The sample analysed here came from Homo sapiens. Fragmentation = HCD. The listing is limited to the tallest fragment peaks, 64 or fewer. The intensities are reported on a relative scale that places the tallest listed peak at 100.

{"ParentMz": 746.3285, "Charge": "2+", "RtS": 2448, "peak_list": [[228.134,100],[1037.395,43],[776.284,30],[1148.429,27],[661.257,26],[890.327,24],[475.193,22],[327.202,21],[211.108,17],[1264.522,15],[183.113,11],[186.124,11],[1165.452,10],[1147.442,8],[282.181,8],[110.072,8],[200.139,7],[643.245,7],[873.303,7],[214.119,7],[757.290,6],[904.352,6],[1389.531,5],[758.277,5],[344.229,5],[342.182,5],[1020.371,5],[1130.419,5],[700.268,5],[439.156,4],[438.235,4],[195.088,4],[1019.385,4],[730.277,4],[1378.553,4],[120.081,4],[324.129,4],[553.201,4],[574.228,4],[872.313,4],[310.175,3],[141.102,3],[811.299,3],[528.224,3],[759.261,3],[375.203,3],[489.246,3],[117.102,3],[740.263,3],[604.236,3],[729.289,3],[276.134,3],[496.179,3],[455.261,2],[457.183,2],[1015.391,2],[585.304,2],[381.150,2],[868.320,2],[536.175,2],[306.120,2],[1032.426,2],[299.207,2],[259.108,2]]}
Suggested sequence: INVQFNN[+0.9840]GEHGFD
Chance of being right: 99%
Modified residues: deamidation on N7 | Formula: C65H90N18O23 | Precursor error: -0.1 ppm | Bond coverage: 9 of 12 | Protein's organism: Homo sapiens | Observed mass: 1490.642 Da | Order taken from the database: H10-D13
Fragment annotation:
Imm-H: 110.072
Imm-F: 120.081
internal-NV-CO: 186.124
internal-HG: 195.088
a2+: 200.139
b2-NH3+: 211.108
internal-NV: 214.119
b2+: 228.134
internal-QF: 276.134
a3+: 299.207
internal-GEH-H2O: 306.120
b3-NH3+: 310.175
internal-GEH: 324.129
b3+: 327.202
internal-VQF: 375.203
internal-GEHG: 381.150
b4-NH3+: 438.235
internal-N[+0.9840]GEH: 439.156
b4+: 455.261
y4-H2O+: 457.183
y4+: 475.193
internal-NVQF: 489.246
y10-H2O++: 574.228
b5-NH3+: 585.304
y5+: 604.236
y6-H2O+: 643.245
y6+: 661.257
y7-H2O+: 758.277
y7-NH3+: 759.261
y7+: 776.284
y8-H2O+: 872.313
y8-NH3+: 873.303
y8+: 890.327
y9-H2O+: 1019.385
y9-NH3+: 1020.371
y9+: 1037.395
y10-H2O+: 1147.442
y10-NH3+: 1148.429
y10+: 1165.452
y11+: 1264.522
y12+: 1378.553